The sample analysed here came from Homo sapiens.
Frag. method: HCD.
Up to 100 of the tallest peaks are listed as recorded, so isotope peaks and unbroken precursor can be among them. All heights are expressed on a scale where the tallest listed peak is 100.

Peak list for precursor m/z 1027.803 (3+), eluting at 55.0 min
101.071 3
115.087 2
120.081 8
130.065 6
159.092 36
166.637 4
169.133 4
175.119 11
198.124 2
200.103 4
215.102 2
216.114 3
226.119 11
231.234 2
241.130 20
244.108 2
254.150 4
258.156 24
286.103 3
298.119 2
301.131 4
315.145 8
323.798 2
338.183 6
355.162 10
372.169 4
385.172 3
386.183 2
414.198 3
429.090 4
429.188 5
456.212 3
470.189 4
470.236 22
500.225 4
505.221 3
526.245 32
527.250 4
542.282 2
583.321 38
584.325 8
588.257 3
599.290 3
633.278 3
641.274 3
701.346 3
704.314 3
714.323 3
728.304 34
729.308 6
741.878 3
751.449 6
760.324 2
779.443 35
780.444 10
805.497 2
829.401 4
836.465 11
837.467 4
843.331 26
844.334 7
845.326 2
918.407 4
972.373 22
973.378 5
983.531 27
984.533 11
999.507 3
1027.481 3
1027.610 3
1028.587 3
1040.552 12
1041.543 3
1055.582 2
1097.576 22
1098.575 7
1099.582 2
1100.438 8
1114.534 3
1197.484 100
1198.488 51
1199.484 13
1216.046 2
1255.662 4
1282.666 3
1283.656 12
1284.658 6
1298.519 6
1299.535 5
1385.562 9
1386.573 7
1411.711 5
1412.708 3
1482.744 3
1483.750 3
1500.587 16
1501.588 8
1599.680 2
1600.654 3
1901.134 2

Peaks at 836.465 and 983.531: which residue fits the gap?
The distance between the peaks is 147.066, which fits the residue mass of phenylalanine (F), 147.068.

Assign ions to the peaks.
Imm-Q 101.071
Imm-F 120.081
Imm-W 159.092
y1+ 175.119
int(PQ-CO) 198.124
int(QA) 200.103
int(VD) 215.102
int(GW-CO) 216.114
int(PQ) 226.119
b2-NH3+ 241.130
int(GW) 244.108
int(PVG) 254.150
b2+ 258.156
int(GGW) 301.131
int(WQ) 315.145
y2+ 338.183
int(PQE) 355.162
int(GWQ) 372.169
int(WQA) 386.183
int(QAVD) 414.198
int(GGWQ) 429.188
int(TPQE) 456.212
int(PQEN(deam)) 470.189
b4+ 470.236
y4+ 526.245
y4+ 13C 527.250
b5+ 583.321
b5+ 13C 584.325
y5+ 641.274
y6+ 728.304
y6+ 13C 729.308
b14++ 741.878
a7+ 751.449
b7+ 779.443
b7+ 13C 780.444
b8+ 836.465
b8+ 13C 837.467
y7+ 843.331
y7+ 13C 844.334
y8+ 972.373
y8+ 13C 973.378
b9+ 983.531
b9+ 13C 984.533
b10+ 1040.552
b11+ 1097.576
b11+ 13C 1098.575
b11+ 13C2 1099.582
y9+ 1100.438
y10+ 1197.484
y10+ 13C 1198.488
y10+ 13C2 1199.484
a12+ 1255.662
b12+ 1283.656
b12+ 13C 1284.658
y12+ 1385.562
y12+ 13C 1386.573
b13+ 1411.711
b13+ 13C 1412.708
b14+ 1482.744
b14+ 13C 1483.750
y13+ 1500.587
y13+ 13C 1501.588

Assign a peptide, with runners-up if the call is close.
TRPDLPVGFGGWQAVDSTPQEN(deam)SDGMYR
P(correct): 99%

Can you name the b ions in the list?
b2, b4, b5, b7, b8, b9, b10, b11, b12, b13 and b14.

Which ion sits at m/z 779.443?
The peak at m/z 779.443 belongs to b7+, i.e. the first 7 residues (TRPDLPV), charge 1+.

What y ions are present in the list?
y1, y2, y4, y5, y6, y7, y8, y9, y10, y12 and y13.

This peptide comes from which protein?
Coagulation factor XIII A chain (F13A1, P00488), residues 382 to 409.